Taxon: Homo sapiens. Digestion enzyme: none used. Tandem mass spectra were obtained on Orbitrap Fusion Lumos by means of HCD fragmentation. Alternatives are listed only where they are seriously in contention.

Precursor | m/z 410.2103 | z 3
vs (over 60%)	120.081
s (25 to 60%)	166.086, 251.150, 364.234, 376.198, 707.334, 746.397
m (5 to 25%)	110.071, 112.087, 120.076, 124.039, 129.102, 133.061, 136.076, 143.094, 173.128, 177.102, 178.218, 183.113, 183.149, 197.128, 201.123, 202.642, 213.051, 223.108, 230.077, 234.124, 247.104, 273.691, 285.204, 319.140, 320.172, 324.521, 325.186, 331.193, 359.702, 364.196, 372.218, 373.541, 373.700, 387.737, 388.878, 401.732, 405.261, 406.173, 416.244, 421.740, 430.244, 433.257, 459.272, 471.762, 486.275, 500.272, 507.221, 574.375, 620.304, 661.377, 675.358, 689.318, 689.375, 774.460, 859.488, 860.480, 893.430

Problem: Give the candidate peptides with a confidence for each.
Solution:
- RKFGEAIGM(+15.99)GF [firm, 99%]

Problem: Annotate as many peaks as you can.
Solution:
* 166.09 = y1
* 223.11 = y2
* 285.20 = b2
* 689.38 = b6
* 401.73 = b7++
* 859.49 = b8
* 430.24 = b8++
* 661.38 = a6
* 388.88 = prec-CH4SO+++
* 112.09 = Imm-R-NH3
* 120.08 = Imm-F

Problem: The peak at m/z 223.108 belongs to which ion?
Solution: The peak at m/z 223.108 is assigned to y2, which represents the last 2 residues (GF), charge 1+.

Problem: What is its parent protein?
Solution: General transcription factor II-I (GTF2I, P78347), residues 878 to 888.

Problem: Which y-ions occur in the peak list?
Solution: y1 and y2.

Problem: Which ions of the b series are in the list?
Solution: b2, b6, b7 and b8.